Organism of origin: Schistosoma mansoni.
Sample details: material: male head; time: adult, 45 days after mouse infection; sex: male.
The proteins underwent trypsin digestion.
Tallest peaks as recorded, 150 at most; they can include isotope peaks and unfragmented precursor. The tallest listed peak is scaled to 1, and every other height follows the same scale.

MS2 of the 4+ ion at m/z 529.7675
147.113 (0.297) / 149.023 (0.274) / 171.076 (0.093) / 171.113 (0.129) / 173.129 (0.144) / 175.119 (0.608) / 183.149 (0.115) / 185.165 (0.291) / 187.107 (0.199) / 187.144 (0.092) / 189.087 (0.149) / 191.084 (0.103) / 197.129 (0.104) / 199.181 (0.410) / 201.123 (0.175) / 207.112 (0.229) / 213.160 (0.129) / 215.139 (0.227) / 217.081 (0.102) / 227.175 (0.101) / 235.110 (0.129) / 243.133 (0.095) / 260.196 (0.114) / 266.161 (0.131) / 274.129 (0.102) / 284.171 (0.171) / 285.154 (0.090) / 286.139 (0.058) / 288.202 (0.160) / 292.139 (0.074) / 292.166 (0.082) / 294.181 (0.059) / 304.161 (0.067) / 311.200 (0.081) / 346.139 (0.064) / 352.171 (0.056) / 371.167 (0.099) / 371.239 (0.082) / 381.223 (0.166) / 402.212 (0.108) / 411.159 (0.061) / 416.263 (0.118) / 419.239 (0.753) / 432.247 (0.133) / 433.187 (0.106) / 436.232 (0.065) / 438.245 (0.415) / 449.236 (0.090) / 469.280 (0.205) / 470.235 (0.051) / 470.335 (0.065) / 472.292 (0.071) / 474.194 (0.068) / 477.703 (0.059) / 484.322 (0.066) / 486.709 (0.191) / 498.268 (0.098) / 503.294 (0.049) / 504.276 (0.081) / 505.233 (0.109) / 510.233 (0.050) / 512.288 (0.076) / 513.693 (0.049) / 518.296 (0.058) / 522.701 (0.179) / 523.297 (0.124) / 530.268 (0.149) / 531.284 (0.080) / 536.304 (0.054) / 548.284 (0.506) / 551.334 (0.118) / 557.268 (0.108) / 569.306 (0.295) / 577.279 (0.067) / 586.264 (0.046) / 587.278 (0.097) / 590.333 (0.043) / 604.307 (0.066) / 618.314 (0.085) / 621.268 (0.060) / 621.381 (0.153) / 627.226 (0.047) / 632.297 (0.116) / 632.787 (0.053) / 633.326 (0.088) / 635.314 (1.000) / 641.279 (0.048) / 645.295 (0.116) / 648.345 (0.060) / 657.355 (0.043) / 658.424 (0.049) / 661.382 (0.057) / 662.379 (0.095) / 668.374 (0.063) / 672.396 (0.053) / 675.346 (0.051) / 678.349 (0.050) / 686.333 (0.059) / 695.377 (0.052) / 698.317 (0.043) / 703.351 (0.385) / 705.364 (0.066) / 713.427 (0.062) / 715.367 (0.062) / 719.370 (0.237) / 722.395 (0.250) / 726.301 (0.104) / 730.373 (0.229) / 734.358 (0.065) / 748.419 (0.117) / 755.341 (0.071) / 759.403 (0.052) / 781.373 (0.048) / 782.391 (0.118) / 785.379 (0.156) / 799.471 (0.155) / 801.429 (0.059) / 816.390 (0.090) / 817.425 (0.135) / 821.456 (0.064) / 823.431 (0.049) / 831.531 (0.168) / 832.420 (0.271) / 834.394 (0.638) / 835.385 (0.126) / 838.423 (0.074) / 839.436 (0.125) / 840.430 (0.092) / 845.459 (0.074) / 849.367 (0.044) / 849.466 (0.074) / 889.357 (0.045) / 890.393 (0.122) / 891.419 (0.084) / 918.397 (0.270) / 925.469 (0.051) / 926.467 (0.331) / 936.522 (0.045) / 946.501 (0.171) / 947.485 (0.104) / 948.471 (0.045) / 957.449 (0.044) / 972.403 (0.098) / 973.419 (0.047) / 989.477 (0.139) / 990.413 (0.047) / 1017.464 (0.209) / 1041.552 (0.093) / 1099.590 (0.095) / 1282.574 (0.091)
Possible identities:
1. YKSEGESHVYTIGNIGPHK [0.99]
PTMs: none
Chemical formula: C94H142N26O30
Monoisotopic mass: 2115.0385 Da
Mass error: +1.1 ppm
Backbone bonds with an ion: 10 of 18
Neutral mass: 2115.041 Da
Residues whose order the peaks leave open: Y1-K2, S3-H8, T11-I12, G13-N14
Ions assigned:
m/z 147.113: y1
m/z 266.161: y2-H2O
m/z 274.129: b5-H2O 2+
m/z 284.171: y2
m/z 292.166: b2
m/z 381.223: y3
m/z 438.245: y4
m/z 551.334: y5
m/z 648.345: y6-NH3
m/z 705.364: y7-NH3
m/z 722.395: y7
m/z 918.397: b8
m/z 936.522: y9
m/z 1017.464: b9
m/z 1099.590: y10